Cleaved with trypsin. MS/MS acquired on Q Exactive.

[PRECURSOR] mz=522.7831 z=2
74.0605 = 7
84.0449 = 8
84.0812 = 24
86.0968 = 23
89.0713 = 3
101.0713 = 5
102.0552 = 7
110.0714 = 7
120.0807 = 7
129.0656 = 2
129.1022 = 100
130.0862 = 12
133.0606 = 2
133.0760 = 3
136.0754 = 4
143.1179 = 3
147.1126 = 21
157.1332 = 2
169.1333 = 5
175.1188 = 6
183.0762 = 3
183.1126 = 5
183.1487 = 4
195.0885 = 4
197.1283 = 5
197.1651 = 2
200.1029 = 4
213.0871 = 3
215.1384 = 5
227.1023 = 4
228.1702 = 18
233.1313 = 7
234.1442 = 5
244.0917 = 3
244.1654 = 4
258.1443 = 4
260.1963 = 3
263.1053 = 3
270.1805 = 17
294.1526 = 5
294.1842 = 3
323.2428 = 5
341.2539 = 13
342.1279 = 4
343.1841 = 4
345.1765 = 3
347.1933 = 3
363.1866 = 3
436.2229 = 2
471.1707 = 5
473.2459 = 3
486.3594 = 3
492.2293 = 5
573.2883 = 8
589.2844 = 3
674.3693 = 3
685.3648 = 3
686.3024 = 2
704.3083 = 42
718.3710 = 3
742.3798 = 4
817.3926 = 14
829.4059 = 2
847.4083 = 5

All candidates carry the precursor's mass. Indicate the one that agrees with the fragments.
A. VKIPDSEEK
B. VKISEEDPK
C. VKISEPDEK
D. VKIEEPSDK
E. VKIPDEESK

Answer: E (VKIPDEESK).

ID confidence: confident
Assignments: y1 (147.1126); y2 (234.1442); y3 (363.1866); y4 (492.2293); y6 (704.3083); y7 (817.3926); y8++ (473.2459); b2 (228.1702); b3 (341.2539); y1-H2O (129.1022); y1-NH3 (130.0862); y3-H2O (345.1765); y6-H2O (686.3024); b3-H2O (323.2428); int PDE (342.1279); int PDEE (471.1707); E-H2O immonium (84.0449); K-NH3 immonium (84.0812); L/I immonium (86.0968); E immonium (102.0552)